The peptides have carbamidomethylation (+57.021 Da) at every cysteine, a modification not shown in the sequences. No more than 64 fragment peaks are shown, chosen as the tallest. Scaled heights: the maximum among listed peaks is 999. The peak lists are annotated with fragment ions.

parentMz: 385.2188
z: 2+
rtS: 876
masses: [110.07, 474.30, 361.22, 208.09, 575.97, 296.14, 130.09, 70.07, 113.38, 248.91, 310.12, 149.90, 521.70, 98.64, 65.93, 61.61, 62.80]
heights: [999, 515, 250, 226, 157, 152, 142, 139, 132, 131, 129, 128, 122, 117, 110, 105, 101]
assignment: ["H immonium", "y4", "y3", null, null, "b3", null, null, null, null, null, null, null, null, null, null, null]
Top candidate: SAHLVSR
Assignment confidence: 70%
Competing matches: another sequence or form (30%)
Precursor neutral mass: 768.423 Da

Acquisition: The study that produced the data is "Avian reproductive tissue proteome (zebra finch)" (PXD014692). Biological source: Taeniopygia guttata. Sample conditions: run type: fraction series; extract: RIPA buffer protein extract, SDS-PAGE in-gel tryptic digest. The peptides come from proteins digested with trypsin. MS/MS on Q Exactive, fragmentation by HCD.